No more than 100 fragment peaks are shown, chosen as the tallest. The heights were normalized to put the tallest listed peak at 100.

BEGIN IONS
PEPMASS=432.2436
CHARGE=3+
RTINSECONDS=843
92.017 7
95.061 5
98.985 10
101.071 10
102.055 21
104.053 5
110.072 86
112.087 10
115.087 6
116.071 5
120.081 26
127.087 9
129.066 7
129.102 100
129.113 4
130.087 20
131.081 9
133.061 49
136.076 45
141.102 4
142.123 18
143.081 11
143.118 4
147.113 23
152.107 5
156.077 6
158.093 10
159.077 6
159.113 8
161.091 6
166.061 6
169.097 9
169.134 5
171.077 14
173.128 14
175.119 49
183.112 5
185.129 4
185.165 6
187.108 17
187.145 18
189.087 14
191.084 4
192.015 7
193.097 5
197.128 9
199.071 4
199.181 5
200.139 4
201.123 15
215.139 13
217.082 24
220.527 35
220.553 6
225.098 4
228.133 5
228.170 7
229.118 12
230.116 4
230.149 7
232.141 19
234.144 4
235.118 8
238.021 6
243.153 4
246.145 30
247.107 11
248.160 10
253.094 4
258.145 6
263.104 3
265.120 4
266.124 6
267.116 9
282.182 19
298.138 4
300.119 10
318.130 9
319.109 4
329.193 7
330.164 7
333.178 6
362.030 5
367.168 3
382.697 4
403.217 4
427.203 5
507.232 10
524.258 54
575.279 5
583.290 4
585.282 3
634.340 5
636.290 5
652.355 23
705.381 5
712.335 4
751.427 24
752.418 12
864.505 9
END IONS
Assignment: ITSEIVKPHDR
Match confidence: very high, 99%
Theoretical neutral mass: 1293.7041 Da; Precursor error: +3.8 ppm; Bond coverage: 7 of 10; Source protein: Exosome complex component RRP45, putative (PF3D7_1364500, Q8ID62); Taxon: Plasmodium falciparum; Measured neutral mass: 1293.709 Da; Stretches of unproven order: I1-T2, S3-E4, H9-D10
What each peak is: 102.055 [Imm-E] | 110.072 [Imm-H] | 112.087 [Imm-R-17] | 129.113 [Imm-R] | 158.093 [y(1)-17] | 175.119 [y(1)] | 187.145 [a(2)] | 197.128 [b(2)-18] | 215.139 [b(2)] | 300.119 [internal TSE-18] | 318.130 [internal TSE] | 330.164 [internal SEI] | 427.203 [y(3)] | 507.232 [y(4)-17] | 524.258 [y(4)] | 634.340 [y(5)-18] | 652.355 [y(5)] | 751.427 [y(6)] | 864.505 [y(7)]

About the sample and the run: Sample source (organism): Plasmodium falciparum 3D7. Sample details: genotype: episomal PfRbx1-myc expression; treatment: Myc-Trap immunoprecipitation; extract: anti-Myc immunoprecipitate eluate. Proteins were proteolysed with trypsin. How were the spectra acquired? On Q Exactive HF, using HCD.